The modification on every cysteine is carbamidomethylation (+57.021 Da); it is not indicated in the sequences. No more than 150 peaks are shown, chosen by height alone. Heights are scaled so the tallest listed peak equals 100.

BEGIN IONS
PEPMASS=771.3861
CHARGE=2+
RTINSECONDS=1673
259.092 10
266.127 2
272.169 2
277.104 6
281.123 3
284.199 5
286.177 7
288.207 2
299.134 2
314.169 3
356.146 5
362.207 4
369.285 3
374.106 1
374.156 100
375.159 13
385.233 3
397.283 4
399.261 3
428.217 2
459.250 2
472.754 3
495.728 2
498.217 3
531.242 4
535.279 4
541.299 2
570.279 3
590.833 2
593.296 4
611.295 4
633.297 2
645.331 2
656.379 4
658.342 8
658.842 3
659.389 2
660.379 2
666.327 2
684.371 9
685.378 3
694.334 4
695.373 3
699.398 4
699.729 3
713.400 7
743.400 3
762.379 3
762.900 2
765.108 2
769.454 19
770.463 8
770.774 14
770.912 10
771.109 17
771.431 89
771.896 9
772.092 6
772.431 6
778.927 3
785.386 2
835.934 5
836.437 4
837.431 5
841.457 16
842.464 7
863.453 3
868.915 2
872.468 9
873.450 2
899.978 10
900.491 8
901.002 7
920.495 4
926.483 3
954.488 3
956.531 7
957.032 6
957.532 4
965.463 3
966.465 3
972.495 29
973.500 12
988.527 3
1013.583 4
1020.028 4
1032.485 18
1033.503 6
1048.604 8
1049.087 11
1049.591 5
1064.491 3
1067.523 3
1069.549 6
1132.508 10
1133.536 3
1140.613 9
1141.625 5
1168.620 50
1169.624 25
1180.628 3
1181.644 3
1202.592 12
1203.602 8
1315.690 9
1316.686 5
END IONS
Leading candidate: TFLITHQMPVPEE, confident, 99%
PTMs: none
Formula: C70H108N16O21S
Theoretical neutral mass: 1540.7596 Da
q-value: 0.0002
Protein: DNA-binding response regulator (MXAN_1093, Q1DDC0)
Location: 58-70
Neutral mass: 1540.758 Da
Peptide ends: one end was not made by the enzyme
Fragment ions:
259.092	y_2-H2O
266.127	int HQ
277.104	y_2
356.146	y_3-H2O
362.207	b_3
374.156	y_3
375.159	y_3 isotope
498.217	int THQM
535.279	b_9^2+
570.279	y_5
713.400	b_6
762.379	precursor-H2O^2+
841.457	b_7
842.464	b_7 isotope
954.488	b_8-H2O
972.495	b_8
973.500	b_8 isotope
1069.549	b_9
1168.620	b_10
1169.624	b_10 isotope

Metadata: Sample organism: Myxococcus xanthus DK 1622. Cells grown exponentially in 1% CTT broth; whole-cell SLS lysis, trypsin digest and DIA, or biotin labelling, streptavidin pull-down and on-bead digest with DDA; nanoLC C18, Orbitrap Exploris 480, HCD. Sample details: strain: DK1622 background; material: cells. Digestion protease: trypsin. Acquisition: HCD on Orbitrap Exploris 480.